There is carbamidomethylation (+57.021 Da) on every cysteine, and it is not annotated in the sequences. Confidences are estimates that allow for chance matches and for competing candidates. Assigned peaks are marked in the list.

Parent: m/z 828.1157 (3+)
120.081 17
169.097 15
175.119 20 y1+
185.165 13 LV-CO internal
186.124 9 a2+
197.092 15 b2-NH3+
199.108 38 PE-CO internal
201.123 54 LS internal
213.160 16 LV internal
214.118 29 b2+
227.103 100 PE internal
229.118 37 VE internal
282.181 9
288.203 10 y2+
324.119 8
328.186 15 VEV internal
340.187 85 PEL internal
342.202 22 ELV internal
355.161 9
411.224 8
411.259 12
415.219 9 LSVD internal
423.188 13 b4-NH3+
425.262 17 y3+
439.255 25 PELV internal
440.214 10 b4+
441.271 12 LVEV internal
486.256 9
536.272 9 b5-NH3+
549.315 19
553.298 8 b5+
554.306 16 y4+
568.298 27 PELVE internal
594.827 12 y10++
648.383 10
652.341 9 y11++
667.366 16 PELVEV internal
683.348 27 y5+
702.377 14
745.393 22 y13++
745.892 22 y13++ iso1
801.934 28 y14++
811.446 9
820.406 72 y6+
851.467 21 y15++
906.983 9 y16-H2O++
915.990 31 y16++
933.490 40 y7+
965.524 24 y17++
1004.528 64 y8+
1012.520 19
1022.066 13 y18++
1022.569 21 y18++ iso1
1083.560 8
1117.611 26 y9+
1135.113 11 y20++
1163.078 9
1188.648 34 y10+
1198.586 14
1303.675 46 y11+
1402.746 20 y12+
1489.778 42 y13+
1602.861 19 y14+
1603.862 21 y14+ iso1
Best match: VNPELVEVLSVDALAIHEEHLR
Est. probability: 99%
Mass error: +1.0 ppm
Matched intensity: 87%
Bond coverage: 19 of 21
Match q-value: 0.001
Source protein: Glutamate synthase [NADPH] large chain (gltB, P09831)
Position in protein: 1407-1428
Protein's organism: Escherichia coli
Measured neutral mass: 2481.325 Da

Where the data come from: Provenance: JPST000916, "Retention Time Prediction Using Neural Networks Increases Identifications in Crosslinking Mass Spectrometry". Sampled organism(s): Escherichia coli. Sample conditions: material: Fanconi anaemia monoubiquitin ligase complex; extract: SCX fractionation; fraction: SCX 17. The proteins had been digested by trypsin. The mass spectrometer was Q Exactive.